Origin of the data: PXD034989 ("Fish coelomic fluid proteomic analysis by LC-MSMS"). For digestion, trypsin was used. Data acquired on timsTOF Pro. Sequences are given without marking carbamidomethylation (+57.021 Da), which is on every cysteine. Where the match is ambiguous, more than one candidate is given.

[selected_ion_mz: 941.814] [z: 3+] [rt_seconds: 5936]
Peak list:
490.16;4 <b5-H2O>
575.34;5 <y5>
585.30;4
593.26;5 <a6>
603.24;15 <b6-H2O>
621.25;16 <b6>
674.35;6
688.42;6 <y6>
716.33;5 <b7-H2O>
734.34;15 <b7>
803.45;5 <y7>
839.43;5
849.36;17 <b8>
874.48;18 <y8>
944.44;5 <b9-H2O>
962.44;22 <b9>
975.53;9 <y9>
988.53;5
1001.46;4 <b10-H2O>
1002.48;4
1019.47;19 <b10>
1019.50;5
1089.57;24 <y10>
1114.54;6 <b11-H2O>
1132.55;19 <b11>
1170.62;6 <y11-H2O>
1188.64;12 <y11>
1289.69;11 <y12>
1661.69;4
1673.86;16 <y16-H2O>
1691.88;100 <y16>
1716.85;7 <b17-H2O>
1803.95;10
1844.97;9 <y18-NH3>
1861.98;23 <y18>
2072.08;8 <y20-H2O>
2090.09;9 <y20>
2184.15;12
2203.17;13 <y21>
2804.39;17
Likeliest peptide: DASM(ox)SILDIGLPTGFTVNTADLDLLSK
Assignment confidence: 99%
Mods: oxidation on M4
Theoretical neutral mass: 2822.4259 Da
Matched intensity: 86%
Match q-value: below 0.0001
Precursor neutral mass: 2822.420 Da
Stretches of unproven order: D1-I6, P12-F15, D23-K27